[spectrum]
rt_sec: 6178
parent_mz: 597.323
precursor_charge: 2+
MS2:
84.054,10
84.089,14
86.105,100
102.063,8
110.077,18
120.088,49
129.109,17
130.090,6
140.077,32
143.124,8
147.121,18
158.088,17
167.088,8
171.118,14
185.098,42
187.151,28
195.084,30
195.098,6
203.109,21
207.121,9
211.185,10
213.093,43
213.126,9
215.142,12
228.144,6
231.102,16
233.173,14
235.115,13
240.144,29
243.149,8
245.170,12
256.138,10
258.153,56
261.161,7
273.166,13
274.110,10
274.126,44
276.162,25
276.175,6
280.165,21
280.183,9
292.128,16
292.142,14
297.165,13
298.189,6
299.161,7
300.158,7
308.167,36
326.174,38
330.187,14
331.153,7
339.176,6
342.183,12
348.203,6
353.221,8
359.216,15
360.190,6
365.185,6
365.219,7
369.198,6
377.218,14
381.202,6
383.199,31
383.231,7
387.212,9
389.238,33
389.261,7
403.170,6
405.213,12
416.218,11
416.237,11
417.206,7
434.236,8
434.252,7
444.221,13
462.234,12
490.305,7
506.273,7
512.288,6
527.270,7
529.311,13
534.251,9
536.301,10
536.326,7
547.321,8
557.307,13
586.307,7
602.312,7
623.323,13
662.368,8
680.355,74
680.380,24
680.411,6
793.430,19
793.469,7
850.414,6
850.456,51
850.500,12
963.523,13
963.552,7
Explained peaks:
y2 +EK	276.162
y3 +I	389.238
y4 +F	536.301
y5 +S	623.323
y6 +G	680.355
y7 +L	793.430
y8 +G	850.456
y9 +L	963.552
b2 +ET	231.102
y1-NH3	130.090
y2-H2O	258.153
y6-H2O	662.368
y8-NH3++	417.206
b2-H2O	213.093
b3-H2O	326.174
b4-H2O	383.199
a2	203.109
internal-GSF	292.128
internal-LGSF	405.213
Candidate: ETLGLGSFIEK [99%]
PTMs: none
Molecular formula: C54H88N12O18
Matched intensity: 31%
Cleavages seen: 8 of 10
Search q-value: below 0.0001
Measured neutral mass: 1192.631 Da

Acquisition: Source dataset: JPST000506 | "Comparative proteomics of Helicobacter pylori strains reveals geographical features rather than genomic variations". Experimental condition: organism: Helicobacter pylori. Protein cleavage by trypsin.